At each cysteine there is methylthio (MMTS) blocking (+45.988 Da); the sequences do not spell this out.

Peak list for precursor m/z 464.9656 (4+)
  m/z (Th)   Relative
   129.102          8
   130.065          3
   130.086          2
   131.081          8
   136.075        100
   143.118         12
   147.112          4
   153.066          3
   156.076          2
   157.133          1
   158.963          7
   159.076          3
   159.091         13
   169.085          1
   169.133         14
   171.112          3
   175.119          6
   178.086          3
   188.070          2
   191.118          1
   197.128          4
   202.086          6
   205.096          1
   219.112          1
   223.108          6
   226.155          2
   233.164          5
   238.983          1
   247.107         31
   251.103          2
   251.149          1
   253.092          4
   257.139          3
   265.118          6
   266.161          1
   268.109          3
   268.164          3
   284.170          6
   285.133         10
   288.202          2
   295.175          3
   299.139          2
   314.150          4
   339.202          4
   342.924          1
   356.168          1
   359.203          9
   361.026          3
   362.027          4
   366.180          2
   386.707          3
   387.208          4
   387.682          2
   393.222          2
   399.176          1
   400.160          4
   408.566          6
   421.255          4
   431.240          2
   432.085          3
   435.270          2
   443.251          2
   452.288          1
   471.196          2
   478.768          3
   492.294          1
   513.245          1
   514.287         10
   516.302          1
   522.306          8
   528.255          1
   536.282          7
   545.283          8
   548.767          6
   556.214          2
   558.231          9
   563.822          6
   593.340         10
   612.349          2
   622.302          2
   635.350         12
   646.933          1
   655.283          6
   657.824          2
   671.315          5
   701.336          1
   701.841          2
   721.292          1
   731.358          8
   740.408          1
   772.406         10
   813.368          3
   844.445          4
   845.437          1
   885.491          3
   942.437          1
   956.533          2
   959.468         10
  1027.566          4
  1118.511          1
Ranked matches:
  EYYSAFHDIWNFHK (confidence 99%)
Intensity explained: 38% | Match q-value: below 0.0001 | Protein match: Nicotinamidase (PNC1, P53184) | Location: 129-142 | Species: Saccharomyces cerevisiae | Precursor neutral mass: 1855.833 Da | Order not shown by the fragments: E1-Y3
Fragment annotation: 147.112 y1, 284.170 y2, 431.240 y3, 545.283 y4, 731.358 y5, 366.180 y5^2+, 844.445 y6, 959.468 y7, 548.767 y8^2+, 622.302 y9^2+, 657.824 y10^2+, 701.336 y11^2+, 129.102 y1-H2O, 130.086 y1-NH3, 266.161 y2-H2O, 528.255 y4-NH3, 942.437 y7-NH3, 265.118 a2, 356.168 internal AFH, 399.176 internal NFH, 400.160 internal FHD, 471.196 internal AFHD, 513.245 internal FHDI, 136.075 Imm-Y, 159.091 Imm-W, 701.841 y11^2+ iso1

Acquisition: Species of origin: Saccharomyces cerevisiae. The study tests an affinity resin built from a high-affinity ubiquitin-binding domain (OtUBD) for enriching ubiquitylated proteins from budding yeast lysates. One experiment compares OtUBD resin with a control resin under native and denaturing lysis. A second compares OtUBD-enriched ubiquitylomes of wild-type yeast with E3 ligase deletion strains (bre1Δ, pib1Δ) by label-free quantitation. Conditions of this sample: material: whole cell lysate, affinity pulldown eluate; medium: YPD; time: mid-exponential phase. Cleaved with trypsin. Data acquired on Q Exactive.